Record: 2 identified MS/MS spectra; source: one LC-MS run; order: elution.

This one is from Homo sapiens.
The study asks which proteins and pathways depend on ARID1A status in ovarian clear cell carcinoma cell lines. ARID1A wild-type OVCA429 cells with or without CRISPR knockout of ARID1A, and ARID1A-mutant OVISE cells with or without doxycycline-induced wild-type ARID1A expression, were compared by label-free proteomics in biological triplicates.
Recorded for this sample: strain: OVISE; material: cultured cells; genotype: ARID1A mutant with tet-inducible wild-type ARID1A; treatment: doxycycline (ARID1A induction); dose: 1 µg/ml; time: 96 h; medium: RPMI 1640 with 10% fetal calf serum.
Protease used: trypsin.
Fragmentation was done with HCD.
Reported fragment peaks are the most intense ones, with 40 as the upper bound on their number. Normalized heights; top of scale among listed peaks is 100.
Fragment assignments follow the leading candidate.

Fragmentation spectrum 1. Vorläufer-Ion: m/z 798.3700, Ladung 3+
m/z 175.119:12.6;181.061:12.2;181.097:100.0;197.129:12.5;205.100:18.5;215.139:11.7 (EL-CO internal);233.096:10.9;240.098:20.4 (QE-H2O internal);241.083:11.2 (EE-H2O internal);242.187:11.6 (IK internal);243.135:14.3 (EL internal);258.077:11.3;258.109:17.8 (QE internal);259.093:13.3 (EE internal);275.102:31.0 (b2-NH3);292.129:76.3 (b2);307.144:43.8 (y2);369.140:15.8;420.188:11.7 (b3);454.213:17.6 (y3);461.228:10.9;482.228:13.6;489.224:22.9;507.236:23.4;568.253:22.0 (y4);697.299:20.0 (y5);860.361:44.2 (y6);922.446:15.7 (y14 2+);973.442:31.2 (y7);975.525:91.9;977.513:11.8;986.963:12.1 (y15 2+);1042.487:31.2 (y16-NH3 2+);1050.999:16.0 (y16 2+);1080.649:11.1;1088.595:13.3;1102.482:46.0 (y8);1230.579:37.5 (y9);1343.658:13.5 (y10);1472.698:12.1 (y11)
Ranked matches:
* YQQELEEEIKELYENFC(+57.02)K as its M+1 isotope [90%]

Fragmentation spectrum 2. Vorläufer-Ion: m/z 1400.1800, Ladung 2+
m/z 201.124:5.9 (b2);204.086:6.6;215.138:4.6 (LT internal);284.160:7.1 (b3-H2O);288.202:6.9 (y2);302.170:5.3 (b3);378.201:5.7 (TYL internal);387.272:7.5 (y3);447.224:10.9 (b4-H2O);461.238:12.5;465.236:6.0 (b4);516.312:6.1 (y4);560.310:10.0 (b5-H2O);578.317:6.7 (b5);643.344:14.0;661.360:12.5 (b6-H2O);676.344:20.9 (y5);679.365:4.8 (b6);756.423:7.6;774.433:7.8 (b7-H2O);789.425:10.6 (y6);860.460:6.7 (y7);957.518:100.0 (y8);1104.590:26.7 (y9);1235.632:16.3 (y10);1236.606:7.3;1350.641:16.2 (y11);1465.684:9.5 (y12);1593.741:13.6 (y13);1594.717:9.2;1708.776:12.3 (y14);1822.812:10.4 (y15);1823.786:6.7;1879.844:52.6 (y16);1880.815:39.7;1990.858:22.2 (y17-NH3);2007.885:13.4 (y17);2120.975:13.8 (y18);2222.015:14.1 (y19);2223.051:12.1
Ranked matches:
* TVTYLTLQGNDQDDMFPALC(+57.02)EVLR [99%]